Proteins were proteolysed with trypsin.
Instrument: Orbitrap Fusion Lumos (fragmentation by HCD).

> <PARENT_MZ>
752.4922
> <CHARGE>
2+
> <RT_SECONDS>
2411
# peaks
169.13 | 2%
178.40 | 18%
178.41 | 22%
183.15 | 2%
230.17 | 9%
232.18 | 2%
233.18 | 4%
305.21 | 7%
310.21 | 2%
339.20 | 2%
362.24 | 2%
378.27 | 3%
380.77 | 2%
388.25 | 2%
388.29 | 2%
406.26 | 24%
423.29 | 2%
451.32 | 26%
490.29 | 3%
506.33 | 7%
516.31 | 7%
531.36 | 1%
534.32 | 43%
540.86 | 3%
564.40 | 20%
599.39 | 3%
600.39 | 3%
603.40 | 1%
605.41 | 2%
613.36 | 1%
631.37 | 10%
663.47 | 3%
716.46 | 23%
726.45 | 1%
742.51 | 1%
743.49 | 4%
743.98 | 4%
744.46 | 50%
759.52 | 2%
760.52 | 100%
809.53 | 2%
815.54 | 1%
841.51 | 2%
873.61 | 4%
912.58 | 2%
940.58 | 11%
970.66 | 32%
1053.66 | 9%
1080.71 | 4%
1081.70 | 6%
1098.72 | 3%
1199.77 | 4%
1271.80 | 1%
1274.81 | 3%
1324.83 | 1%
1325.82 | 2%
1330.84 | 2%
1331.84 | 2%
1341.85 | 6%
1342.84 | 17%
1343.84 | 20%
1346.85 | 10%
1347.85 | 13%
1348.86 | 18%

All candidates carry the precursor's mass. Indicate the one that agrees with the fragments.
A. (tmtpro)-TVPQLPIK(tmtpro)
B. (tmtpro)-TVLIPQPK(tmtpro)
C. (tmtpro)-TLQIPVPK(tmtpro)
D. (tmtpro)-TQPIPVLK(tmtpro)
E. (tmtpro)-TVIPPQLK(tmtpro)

Pick D, (tmtpro)-TQPIPVLK(tmtpro). For the b and y ions, the match counts are 6 for A, 4 for B, 4 for C, 15 for D and 6 for E.

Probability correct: 99%
Fragment matches: y1 at 451.32; y2 at 564.40; y3 at 663.47; y4 at 760.52; y4++ at 380.77; y5 at 873.61; y6 at 970.66; y7 at 1098.72; b1 at 406.26; b2 at 534.32; b3 at 631.37; b4 at 744.46; b5 at 841.51; b6 at 940.58; b7 at 1053.66; y4-H2O at 742.51; y7-NH3 at 1081.70; b2-H2O at 516.31; b3-H2O at 613.36; b4-H2O at 726.45; a1 at 378.27; a2 at 506.33; a4 at 716.46; a6 at 912.58; p-H2O++ at 743.49; p-NH3++ at 743.98; int. IPV at 310.21; int. QPI at 339.20; whole tag at 305.21